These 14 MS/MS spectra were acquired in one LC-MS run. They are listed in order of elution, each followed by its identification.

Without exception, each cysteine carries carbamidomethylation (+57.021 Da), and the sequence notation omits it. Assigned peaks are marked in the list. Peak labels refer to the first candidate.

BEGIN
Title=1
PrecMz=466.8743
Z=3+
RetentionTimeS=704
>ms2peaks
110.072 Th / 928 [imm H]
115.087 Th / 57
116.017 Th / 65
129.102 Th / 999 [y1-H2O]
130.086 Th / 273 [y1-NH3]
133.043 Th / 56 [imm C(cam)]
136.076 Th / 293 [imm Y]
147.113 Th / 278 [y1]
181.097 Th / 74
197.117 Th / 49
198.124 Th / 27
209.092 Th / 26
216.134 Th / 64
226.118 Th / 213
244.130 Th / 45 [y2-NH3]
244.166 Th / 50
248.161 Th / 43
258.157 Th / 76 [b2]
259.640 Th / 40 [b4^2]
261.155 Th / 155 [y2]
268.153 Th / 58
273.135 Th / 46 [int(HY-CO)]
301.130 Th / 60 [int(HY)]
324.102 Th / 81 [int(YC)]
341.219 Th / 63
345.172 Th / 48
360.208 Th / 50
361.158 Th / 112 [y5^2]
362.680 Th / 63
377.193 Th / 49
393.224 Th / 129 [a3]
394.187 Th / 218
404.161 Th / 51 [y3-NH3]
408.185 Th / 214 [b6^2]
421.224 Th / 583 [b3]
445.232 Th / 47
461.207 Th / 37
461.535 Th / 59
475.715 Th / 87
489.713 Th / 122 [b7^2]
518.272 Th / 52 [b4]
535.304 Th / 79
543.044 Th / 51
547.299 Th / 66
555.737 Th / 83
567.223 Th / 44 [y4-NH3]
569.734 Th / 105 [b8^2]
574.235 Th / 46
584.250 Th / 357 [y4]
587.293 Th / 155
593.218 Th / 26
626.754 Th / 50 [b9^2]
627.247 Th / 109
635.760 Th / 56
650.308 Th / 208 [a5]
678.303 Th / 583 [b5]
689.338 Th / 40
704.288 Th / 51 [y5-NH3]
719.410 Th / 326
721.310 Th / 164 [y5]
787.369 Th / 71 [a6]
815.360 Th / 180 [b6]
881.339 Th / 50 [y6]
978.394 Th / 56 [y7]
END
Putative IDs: {"RTYPCHYCNK": "high, 99%"}
Modifications: only the fixed ones; Elemental formula: C59H87N19O17S2; Cleavages seen: 8 of 9; Residues whose order the peaks leave open: R1-T2

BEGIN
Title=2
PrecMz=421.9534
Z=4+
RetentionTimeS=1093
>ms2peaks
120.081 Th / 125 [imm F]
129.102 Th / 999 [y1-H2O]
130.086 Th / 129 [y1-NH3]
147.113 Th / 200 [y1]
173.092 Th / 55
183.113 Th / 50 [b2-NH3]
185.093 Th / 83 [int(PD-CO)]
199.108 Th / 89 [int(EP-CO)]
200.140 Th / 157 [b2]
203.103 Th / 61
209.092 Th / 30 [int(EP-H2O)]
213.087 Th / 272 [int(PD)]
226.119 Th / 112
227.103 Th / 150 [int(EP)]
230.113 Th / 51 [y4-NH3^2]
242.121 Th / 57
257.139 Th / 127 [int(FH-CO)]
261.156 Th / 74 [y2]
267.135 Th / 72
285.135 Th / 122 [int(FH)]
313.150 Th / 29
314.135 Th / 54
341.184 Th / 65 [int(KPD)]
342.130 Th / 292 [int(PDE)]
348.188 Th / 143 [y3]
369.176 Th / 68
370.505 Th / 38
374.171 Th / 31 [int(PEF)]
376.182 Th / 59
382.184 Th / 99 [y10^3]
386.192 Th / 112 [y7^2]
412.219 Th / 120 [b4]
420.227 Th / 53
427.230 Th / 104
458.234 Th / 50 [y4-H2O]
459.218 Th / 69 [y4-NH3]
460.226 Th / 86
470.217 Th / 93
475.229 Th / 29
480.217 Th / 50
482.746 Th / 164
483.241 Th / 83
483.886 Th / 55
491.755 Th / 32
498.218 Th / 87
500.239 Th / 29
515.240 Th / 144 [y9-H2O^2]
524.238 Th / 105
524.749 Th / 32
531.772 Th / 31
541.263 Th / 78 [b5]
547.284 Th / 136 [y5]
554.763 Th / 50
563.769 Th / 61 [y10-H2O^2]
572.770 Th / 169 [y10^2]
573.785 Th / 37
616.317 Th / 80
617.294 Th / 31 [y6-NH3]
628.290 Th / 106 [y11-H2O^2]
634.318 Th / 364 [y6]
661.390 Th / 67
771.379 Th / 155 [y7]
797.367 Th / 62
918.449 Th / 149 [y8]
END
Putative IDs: {"AKPDEPEFHSAQSNK": "high, 99%"}
Modifications: none; Elemental formula: C72H109N21O26; Cleavages seen: 10 of 14; Residues whose order the peaks leave open: A1-K2, P3-D4, P6-E7, A11-Q12

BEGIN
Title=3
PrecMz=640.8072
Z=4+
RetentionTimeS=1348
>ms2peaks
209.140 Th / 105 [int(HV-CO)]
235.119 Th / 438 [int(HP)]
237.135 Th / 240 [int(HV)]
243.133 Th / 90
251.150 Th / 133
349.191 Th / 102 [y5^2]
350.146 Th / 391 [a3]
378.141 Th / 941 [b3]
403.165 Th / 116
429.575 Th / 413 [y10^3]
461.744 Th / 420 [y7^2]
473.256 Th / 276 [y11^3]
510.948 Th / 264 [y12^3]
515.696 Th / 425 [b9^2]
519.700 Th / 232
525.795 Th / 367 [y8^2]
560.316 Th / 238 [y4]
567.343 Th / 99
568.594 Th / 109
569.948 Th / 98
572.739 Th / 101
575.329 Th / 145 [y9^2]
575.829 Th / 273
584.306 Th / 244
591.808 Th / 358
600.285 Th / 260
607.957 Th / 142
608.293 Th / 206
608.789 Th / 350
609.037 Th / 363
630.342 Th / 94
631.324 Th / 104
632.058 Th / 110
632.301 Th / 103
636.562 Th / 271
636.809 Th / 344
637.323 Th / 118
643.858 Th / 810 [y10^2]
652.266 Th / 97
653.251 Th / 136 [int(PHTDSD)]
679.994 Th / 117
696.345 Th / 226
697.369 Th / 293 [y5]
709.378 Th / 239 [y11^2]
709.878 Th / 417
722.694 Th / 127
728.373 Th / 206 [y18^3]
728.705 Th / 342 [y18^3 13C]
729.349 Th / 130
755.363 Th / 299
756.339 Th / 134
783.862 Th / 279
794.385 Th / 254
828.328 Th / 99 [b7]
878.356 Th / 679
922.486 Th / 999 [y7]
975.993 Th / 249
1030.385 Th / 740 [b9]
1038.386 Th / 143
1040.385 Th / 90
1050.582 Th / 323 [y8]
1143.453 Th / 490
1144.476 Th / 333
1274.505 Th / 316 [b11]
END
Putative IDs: {"[-17.0265]-QEHPHTDSDLMHVKPQHEQRK": "high, 99%"}
Modifications: cyclisation to pyroglutamate on the N-terminus; Elemental formula: C108H166N36O35S; Cleavages seen: 10 of 20; Residues whose order the peaks leave open: Q1-H3, P4-D7, S8-D9, P15-Q16, E18-K21

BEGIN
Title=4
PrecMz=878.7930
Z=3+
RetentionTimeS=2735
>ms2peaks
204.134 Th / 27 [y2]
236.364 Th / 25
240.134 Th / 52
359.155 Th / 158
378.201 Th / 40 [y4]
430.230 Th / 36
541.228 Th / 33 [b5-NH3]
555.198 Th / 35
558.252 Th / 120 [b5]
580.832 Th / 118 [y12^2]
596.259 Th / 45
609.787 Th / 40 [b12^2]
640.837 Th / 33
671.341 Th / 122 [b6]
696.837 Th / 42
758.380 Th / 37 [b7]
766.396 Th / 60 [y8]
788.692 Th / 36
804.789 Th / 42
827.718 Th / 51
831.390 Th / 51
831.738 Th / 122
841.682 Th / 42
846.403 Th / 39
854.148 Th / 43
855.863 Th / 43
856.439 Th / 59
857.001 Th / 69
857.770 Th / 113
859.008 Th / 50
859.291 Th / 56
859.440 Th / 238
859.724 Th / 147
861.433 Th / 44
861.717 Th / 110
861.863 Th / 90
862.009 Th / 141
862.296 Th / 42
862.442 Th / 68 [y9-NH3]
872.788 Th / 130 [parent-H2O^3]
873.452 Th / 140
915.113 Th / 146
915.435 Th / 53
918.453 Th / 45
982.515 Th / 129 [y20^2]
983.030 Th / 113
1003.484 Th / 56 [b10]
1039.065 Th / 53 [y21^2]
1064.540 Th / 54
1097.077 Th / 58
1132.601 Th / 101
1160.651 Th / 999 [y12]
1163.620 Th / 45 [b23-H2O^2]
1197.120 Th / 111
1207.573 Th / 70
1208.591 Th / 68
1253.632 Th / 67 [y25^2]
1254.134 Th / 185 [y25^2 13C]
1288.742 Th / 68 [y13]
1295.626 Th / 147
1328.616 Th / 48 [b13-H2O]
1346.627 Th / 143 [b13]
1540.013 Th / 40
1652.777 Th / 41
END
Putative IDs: {"KNEADISSSANTQKPALLSSTLSSGK": "fairly high, 90%"}
Modifications: none; Elemental formula: C109H188N32O43; Cleavages seen: 11 of 25; Residues whose order the peaks leave open: N2-D5, S8-A10, N11-T12, P15-L18, S19-L22, G25-K26

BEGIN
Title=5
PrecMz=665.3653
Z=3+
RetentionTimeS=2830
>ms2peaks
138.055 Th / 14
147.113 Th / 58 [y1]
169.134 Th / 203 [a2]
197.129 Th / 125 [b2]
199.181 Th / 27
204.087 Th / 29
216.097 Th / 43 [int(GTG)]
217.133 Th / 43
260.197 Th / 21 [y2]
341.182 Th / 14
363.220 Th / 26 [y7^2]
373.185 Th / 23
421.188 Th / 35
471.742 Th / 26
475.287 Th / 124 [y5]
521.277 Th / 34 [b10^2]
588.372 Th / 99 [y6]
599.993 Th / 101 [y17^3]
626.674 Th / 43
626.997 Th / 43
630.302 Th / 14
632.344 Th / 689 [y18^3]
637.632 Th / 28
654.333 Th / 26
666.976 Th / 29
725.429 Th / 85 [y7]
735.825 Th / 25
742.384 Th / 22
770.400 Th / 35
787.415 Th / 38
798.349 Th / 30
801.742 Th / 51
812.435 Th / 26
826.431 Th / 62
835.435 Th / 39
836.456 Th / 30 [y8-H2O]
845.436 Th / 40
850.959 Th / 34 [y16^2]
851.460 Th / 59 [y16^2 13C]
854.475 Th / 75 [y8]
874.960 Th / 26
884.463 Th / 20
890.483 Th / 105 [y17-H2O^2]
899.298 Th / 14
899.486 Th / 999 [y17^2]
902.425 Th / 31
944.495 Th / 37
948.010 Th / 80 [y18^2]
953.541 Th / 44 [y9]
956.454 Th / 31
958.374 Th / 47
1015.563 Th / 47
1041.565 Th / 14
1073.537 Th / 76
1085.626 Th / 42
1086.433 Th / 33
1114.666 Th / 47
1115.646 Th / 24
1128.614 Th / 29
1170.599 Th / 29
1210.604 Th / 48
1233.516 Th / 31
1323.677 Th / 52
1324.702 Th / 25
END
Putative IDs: {"VPPGSRATFQVEHLGTGLK": "high, 99%"}
Modifications: none; Elemental formula: C89H144N26O26; Cleavages seen: 10 of 18; Residues whose order the peaks leave open: G4-Q10, G15-G17

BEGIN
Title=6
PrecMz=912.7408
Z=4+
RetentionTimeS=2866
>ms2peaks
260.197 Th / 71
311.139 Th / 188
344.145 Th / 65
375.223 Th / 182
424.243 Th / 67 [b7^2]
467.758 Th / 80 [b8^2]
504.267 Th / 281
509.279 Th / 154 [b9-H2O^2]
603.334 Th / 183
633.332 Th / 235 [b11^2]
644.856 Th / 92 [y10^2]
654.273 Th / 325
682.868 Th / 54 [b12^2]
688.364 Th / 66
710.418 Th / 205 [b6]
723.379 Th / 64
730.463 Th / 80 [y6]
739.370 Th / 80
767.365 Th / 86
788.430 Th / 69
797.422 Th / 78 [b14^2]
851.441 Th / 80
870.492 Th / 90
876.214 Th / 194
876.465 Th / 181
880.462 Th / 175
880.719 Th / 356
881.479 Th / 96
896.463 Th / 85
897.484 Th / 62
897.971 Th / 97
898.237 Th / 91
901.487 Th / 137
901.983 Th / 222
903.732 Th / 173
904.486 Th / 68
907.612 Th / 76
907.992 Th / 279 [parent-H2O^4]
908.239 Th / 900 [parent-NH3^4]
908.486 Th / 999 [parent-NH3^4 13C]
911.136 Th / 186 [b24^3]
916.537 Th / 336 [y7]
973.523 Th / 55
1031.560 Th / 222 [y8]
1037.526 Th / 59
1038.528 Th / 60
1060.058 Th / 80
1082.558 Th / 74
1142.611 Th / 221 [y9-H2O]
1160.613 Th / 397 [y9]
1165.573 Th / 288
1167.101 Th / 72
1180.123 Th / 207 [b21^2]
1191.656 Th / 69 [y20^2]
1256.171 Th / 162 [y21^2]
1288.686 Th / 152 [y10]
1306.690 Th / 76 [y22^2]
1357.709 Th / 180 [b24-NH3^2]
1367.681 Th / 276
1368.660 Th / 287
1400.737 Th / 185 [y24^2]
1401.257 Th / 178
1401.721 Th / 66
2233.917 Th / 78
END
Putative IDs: {"RPELLTHSTTEVTQPRTNTPVKEDWNVRITK at M+1": "fairly high, 90%"}
Modifications: none; Elemental formula: C158H260N48O51; Cleavages seen: 13 of 30; Residues whose order the peaks leave open: R1-T6, T13-Q14, P15-V21, N26-K31

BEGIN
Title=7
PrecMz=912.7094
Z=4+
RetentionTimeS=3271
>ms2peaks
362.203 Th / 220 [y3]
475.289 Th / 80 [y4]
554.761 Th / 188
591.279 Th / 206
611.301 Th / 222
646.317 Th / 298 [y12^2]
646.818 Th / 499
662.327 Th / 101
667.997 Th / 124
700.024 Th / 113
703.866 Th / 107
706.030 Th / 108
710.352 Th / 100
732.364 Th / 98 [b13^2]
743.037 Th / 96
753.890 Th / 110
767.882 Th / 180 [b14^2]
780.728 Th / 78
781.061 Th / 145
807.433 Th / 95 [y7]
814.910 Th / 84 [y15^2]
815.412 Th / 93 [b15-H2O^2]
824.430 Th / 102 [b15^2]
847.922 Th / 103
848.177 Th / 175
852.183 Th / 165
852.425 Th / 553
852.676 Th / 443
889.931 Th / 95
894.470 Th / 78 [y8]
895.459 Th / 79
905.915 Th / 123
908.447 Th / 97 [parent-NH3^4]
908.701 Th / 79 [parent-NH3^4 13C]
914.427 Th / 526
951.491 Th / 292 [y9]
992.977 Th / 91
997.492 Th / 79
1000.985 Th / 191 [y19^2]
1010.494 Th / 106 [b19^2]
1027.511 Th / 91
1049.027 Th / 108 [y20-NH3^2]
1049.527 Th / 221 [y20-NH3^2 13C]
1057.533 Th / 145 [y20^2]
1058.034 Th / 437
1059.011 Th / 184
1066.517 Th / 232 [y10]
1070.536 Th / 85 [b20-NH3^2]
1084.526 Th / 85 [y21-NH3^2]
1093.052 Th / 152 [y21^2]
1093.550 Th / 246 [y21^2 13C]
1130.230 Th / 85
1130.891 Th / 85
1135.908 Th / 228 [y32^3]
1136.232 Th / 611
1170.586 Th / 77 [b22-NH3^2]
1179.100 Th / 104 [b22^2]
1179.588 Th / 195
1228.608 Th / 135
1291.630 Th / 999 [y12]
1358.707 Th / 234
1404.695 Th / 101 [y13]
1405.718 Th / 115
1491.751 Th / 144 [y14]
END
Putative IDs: {"LEPTQGHRTSENLALTGVDHSLPQDGSNAFISQK": "fairly high, 90%"}
Modifications: none; Elemental formula: C155H247N47O55; Cleavages seen: 14 of 33; Residues whose order the peaks leave open: L1-E2, P3-L13, T16-D19, P23-Q24, N28-F30, S32-K34

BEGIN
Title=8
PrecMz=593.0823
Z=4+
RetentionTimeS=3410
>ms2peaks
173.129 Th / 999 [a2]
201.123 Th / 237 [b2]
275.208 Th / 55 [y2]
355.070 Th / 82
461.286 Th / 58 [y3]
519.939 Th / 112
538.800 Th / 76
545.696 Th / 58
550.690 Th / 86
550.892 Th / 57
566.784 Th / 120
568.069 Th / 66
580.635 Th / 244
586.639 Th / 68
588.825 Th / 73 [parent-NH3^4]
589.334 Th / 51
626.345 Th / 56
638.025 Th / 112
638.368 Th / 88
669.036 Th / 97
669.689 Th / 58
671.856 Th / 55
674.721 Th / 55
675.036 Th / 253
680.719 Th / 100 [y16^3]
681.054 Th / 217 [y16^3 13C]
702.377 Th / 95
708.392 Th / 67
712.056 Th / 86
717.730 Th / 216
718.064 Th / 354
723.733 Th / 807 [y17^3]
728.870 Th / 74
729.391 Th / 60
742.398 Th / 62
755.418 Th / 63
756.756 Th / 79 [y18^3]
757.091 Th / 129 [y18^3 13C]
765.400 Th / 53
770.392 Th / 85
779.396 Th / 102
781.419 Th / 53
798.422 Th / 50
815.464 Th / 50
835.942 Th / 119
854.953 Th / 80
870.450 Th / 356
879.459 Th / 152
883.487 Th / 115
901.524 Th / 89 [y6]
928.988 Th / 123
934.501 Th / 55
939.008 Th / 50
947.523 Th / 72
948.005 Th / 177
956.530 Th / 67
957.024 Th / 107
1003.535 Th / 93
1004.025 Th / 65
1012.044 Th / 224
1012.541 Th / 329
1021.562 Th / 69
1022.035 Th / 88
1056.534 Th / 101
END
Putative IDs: {"TVEQHLRLSFGTVFRHWKK": "fairly high, 90%"}
Modifications: none; Elemental formula: C110H169N33O26; Cleavages seen: 6 of 18; Residues whose order the peaks leave open: Q4-V13, F14-H16

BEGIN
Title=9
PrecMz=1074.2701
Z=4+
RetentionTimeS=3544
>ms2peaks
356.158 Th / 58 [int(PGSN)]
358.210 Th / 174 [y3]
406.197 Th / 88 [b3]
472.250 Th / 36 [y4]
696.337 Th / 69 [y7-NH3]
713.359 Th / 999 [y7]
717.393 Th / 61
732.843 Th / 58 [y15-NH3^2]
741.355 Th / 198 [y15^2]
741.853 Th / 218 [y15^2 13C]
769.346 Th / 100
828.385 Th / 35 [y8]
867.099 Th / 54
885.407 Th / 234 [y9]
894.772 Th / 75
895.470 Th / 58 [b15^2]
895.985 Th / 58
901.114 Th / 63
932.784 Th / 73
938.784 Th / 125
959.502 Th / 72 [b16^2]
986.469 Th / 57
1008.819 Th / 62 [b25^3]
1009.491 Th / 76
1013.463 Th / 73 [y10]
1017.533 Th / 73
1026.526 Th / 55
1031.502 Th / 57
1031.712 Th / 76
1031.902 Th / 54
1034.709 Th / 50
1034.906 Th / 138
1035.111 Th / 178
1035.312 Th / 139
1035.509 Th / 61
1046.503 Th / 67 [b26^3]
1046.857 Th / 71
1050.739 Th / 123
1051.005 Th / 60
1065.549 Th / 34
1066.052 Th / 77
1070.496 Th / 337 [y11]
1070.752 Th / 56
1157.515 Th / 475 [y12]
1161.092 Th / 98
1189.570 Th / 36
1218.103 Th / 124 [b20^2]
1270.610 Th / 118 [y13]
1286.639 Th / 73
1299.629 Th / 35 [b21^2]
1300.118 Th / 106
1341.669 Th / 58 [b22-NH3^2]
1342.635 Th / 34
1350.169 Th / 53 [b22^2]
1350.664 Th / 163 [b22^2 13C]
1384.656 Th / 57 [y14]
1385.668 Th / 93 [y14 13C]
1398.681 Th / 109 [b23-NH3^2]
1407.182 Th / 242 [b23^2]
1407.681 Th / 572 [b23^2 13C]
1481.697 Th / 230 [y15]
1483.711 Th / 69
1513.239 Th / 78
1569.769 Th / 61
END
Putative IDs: {"IEYAKPTRLNVFKNDQDTWDYTNPNLSGQGDPGSNPNK": "fairly high, 90%"}
Modifications: none; Elemental formula: C187H281N53O64; Cleavages seen: 17 of 37; Residues whose order the peaks leave open: I1-Y3, A4-D15, D17-D20, P32-S34, P36-K38

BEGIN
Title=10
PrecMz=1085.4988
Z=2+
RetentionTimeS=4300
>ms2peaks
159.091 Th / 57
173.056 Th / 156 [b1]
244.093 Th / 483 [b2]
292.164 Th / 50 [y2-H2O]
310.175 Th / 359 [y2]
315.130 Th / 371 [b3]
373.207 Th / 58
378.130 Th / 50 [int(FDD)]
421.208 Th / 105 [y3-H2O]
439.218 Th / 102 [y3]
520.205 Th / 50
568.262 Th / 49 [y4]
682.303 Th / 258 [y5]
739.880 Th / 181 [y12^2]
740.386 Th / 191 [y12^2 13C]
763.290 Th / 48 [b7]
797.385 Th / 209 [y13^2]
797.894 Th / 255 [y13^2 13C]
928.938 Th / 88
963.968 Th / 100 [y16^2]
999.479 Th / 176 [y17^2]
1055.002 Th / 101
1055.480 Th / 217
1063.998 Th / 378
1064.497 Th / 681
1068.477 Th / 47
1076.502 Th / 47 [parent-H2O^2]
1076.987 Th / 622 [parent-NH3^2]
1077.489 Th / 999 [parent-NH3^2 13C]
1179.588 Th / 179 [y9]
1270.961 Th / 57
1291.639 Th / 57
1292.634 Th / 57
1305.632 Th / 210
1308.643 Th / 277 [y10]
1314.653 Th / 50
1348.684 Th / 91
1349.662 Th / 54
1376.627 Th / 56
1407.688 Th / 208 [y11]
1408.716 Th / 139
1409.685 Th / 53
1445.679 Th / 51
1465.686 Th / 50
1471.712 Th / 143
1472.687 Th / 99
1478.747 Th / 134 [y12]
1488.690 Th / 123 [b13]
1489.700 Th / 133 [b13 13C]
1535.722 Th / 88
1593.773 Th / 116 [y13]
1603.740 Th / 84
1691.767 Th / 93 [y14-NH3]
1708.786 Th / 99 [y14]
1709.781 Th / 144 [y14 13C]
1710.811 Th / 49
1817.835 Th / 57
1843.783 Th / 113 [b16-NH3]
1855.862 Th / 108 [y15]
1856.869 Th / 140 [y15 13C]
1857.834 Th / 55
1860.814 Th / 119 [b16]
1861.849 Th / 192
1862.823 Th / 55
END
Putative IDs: {"[+43.0058]-EAAFDDAVEERVINEEYK": "high, 99%"}
Modifications: carbamylation on the N-terminus; Elemental formula: C93H140N24O36; Cleavages seen: 13 of 17; Residues whose order the peaks leave open: E10-I13, Y17-K18

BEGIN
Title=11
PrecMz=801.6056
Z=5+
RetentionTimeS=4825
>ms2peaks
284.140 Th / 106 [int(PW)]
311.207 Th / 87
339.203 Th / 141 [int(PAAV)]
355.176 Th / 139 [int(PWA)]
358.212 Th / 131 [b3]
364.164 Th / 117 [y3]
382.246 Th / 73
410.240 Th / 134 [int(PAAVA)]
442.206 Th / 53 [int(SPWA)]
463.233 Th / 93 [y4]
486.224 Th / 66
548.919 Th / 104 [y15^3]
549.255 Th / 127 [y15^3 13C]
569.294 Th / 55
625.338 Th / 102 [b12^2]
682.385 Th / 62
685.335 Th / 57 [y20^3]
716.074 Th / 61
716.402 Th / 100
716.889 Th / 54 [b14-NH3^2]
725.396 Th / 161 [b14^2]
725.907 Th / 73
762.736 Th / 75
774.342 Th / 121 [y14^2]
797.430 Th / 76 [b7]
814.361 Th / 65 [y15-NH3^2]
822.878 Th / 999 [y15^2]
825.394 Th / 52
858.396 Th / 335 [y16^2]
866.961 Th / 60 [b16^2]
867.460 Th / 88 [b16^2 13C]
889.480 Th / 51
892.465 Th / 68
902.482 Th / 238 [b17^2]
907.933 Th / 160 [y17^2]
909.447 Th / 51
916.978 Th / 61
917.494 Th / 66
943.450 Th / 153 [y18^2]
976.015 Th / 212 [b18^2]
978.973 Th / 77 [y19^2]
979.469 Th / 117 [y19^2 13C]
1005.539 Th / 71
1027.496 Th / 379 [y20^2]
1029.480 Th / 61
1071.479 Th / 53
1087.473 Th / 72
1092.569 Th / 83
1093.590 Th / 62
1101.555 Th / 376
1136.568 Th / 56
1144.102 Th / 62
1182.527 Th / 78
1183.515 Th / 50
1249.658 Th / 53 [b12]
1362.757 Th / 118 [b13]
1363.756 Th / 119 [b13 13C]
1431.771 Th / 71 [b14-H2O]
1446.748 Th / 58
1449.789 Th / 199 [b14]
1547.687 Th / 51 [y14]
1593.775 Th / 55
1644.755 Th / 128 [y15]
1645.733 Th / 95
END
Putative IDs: {"PFLPGREPGANLLSPWAFPAAVAPPAGRPETTCDVCGK": "fairly high, 90%"}
Modifications: only the fixed ones; Elemental formula: C180H275N49O51S2; Cleavages seen: 16 of 37; Residues whose order the peaks leave open: P1-L3, P4-E7, P8-L12, P15-W16, P25-D34, C36-K38

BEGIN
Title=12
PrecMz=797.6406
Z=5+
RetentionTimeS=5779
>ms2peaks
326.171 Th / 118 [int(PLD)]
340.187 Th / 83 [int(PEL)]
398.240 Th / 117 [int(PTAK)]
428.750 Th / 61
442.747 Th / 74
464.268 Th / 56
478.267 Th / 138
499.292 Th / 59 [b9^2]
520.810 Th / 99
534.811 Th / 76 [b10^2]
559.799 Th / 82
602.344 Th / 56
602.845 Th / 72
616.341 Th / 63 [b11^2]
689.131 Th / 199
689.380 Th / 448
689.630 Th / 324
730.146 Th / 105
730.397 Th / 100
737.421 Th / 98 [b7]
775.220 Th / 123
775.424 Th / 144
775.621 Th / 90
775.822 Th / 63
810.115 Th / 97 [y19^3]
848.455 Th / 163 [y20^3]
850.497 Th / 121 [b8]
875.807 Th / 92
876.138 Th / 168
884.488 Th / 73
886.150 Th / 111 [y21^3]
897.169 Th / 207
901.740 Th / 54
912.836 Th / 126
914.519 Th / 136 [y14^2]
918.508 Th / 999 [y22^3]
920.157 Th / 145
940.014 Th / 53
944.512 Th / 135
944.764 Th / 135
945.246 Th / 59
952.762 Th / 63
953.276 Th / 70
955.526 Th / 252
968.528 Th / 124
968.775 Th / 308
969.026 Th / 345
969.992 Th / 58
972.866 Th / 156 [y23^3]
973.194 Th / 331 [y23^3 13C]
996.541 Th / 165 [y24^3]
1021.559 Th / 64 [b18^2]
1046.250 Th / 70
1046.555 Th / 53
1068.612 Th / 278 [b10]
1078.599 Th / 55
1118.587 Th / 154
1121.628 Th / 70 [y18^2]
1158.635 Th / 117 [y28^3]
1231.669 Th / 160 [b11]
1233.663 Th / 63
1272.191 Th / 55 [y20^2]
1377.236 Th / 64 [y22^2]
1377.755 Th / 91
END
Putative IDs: {"IPTAKPELFAYPLDWSIVDSILM[+15.9949]ERRIRPWINK": "fairly high, 90%"}
Modifications: oxidation on M23; Elemental formula: C186H291N47O48S; Cleavages seen: 12 of 32; Residues whose order the peaks leave open: I1-K5, P6-E7, S16-V18, S20-K33

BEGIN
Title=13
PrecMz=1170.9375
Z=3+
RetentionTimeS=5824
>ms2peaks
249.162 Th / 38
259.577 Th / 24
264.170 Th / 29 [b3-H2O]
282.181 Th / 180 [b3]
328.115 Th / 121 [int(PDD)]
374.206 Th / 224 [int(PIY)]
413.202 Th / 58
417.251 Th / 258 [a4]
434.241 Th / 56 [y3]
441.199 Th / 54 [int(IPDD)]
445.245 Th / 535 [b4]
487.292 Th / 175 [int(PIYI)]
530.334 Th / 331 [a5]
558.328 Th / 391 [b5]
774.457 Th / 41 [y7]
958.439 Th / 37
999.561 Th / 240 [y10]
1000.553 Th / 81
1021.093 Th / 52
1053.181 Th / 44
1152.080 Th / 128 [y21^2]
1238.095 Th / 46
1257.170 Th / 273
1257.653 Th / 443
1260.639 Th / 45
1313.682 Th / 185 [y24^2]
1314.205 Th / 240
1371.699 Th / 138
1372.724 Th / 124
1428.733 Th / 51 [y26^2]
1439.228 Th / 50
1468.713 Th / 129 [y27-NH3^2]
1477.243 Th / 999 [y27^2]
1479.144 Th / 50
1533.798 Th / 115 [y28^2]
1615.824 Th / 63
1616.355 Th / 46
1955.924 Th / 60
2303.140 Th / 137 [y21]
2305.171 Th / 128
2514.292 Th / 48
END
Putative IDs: {"APIYIPDDIPIPAEFELRESNMPGAGLGIWTK": "fairly high, 90%"}
Modifications: none; Elemental formula: C162H248N38O47S; Cleavages seen: 9 of 31; Residues whose order the peaks leave open: A1-I3, I9-I11, P12-M22, P23-A25, G26-I29, W30-K32

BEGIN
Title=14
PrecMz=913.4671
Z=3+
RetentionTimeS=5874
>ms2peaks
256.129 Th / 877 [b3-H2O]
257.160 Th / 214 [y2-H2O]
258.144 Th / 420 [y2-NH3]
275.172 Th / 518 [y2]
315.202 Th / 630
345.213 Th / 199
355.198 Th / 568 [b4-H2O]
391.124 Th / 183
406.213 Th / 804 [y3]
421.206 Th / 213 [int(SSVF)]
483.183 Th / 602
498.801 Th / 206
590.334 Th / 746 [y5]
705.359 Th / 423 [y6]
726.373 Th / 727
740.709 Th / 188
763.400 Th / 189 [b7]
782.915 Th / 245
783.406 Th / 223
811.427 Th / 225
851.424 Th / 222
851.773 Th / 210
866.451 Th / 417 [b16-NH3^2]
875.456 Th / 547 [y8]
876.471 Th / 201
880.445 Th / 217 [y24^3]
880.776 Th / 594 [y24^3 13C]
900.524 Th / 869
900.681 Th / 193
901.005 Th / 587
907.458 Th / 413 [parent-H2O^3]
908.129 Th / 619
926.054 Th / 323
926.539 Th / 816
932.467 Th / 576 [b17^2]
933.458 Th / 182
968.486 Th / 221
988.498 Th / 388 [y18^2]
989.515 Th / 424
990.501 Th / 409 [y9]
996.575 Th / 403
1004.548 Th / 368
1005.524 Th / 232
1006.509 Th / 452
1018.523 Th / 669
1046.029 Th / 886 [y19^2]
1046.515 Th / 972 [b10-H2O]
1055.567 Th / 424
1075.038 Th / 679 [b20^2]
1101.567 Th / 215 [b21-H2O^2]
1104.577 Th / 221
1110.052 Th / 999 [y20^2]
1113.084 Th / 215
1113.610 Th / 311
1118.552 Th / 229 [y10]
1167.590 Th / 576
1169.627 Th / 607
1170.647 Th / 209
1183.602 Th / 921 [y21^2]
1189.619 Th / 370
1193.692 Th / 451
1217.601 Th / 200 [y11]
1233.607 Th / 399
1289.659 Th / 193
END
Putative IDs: {"VSSVFKDEATVRMAVQDAVDALMQK": "high, 99%"}
Modifications: none; Elemental formula: C117H196N32O39S2; Cleavages seen: 13 of 24; Residues whose order the peaks leave open: S2-V4, E8-A14, A18-V19, A21-L22, Q24-K25

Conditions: Biological source: Homo sapiens. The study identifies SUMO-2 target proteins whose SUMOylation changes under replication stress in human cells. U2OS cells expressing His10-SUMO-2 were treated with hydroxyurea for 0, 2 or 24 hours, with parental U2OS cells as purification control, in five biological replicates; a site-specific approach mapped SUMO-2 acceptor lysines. The sample: strain: U2OS; treatment: hydroxyurea; time: 24 h; extract: His10-SUMO-2 conjugate purification (denaturing). Enzyme used for proteolysis: trypsin. Peptides were fragmented with HCD.